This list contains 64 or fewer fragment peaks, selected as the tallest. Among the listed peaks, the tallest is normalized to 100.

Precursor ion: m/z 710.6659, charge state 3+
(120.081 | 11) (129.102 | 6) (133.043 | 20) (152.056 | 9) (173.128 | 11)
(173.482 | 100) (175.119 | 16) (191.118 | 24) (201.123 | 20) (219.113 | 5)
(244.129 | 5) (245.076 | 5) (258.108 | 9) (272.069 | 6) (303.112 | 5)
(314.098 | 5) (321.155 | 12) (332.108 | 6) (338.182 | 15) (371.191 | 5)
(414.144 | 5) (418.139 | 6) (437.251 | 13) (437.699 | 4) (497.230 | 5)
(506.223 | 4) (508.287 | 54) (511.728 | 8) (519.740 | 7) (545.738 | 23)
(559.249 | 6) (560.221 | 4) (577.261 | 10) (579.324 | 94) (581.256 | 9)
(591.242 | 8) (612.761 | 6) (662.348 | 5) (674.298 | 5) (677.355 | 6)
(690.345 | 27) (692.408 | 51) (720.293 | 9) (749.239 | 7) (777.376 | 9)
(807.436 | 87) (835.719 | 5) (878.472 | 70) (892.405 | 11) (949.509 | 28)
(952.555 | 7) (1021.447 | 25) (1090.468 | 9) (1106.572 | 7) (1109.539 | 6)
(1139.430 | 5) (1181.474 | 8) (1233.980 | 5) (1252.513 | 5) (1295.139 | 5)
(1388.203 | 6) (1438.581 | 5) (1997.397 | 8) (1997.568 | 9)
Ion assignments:
175.119  y1
338.182  y2
437.251  y3
508.287  y4
579.324  y5
692.408  y6
807.436  y7
878.472  y8
949.509  y9
1109.539  y10
219.113  b2
577.261  b5
690.345  b6
777.376  b7
892.405  b8
1021.447  b9
1181.474  b10
591.242  b10 2+
1252.513  b11
1438.581  b13
321.155  y2-NH3
559.249  b5-H2O
437.699  b8-H2O 2+
191.118  a2
662.348  a6
173.128  internal IS-CO
201.123  internal IS
244.129  internal DK
245.076  internal DE
258.108  internal AAD
303.112  internal C(cam)AA
314.098  internal SDE-H2O
332.108  internal SDE
371.191  internal AADI
418.139  internal C(cam)AAD
506.223  internal FDKD
120.081  immonium F
133.043  immonium C(cam)
Ranking: {"AFDKDISDEC(cam)AADIAAVYR": 0.99}
Elemental formula: C91H140N24O33S; Theoretical neutral mass: 2128.9735 Da; Precursor error: +1.1 ppm; Bonds covered: 15 of 18; Taxon: Chlamydomonas reinhardtii; Precursor neutral mass: 2128.976 Da

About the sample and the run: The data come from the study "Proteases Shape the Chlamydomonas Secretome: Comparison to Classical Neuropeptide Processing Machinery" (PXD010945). The specimen is from Chlamydomonas reinhardtii. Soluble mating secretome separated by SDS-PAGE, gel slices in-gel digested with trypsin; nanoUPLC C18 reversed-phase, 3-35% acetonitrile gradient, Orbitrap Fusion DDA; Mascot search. Conditions of this sample: material: soluble secretome of mating gametes; extract: SDS-PAGE gel slice, tryptic digest. Cleavage enzyme: trypsin. Spectra were recorded on Orbitrap Fusion using HCD fragmentation.